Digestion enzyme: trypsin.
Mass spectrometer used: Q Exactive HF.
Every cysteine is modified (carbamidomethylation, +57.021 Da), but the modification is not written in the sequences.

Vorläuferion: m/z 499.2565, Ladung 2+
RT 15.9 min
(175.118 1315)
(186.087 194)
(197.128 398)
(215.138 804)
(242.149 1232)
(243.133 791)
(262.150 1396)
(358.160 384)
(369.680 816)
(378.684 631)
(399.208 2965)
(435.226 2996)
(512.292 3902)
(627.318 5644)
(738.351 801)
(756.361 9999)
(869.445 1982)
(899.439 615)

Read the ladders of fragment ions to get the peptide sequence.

Precursor m/z 499.2565 at 2+ works out to 996.498 Da neutral mass.

Beginning at water plus a proton (19.018), read the y ions from the C-terminus:
y1 175.118: +156.100 = R
y2 262.150: +87.032 = S
y3 399.208: +137.058 = H
y4 512.292: +113.084 = L/I
y5 627.318: +115.026 = D
y6 756.361: +129.043 = E
y7 869.445: +113.084 = L/I
Mass difference, last y ion to MH+: 128.06 = a gap (could be Q, or A + G, in either order)

Putting the steps together: <gap 128.06>LEDLHSR. This is not a full sequence. Read L as L or I.

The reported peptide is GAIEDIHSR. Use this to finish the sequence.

The gap of 128.06 is GA, calculated 128.059.
Whole peptide: calculated 996.499 Da, measured 996.498.

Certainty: high
Assignments: 175.12 y1, 215.14 int. IE-28, 242.15 b3, 243.13 int. IE, 262.15 y2, 358.16 int. IED, 369.68 y6-18^2, 378.68 y6^2, 399.21 y3, 435.23 y7^2, 512.29 y4, 627.32 y5, 738.35 y6-18, 756.36 y6, 869.45 y7